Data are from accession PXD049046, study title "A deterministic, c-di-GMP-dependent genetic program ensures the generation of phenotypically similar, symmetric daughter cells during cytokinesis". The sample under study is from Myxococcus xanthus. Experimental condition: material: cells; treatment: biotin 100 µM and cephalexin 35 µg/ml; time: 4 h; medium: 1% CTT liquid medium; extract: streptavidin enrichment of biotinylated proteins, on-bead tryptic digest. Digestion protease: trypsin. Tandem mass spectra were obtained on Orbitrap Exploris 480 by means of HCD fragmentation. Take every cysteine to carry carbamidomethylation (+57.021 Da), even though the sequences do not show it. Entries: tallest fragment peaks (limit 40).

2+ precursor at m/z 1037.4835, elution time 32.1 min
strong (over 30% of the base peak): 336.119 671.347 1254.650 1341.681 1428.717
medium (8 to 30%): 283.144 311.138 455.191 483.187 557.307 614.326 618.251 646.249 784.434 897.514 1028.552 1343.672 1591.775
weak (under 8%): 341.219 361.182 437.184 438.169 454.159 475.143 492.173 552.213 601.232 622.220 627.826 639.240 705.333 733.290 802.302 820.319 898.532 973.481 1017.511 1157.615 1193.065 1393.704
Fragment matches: 1254.650 (y12), 671.347 (y7), 1428.717 (y14), 336.119 (b3), 1341.681 (y13), 784.434 (y8), 1591.775 (y15), 483.187 (b4), 897.514 (y9), 614.326 (y6), 283.144 (internal-YF-CO), 455.191 (a4), 311.138 (internal-YF), 1028.552 (y10), 557.307 (y5), 646.249 (b5), 618.251 (a5), 361.182 (y3), 627.826 (y12²⁺), 341.219 (internal-LLGG), 802.302 (b7-H2O), 733.290 (b6), 820.319 (b7)
Leading candidate: GDYFYSSPEMLLGGPVDAR
Probability correct: 0.99
Elemental formula: C93H136N22O30S | Monoisotopic mass: 2072.9513 Da | Mass error: +0.5 ppm | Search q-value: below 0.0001 | Neutral mass: 2072.952 Da